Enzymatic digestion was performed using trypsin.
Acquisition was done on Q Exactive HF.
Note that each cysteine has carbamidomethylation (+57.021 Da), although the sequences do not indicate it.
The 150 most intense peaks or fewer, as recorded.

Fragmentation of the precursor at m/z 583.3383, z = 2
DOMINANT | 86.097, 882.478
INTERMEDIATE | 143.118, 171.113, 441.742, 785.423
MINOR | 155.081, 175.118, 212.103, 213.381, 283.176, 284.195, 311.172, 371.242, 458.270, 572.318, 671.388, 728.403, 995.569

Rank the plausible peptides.
AVIPGGVNSPVR, 0.99

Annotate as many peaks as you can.
  86.097 Imm-L/I
  143.118 a2+
  155.081 int PG
  171.113 b2+
  175.118 y1+
  212.103 int PGG
  284.195 b3+
  311.172 int PGGV
  371.242 y3+
  441.742 y9++
  458.270 y4+
  572.318 y5+
  671.388 y6+
  728.403 y7+
  785.423 y8+
  882.478 y9+
  995.569 y10+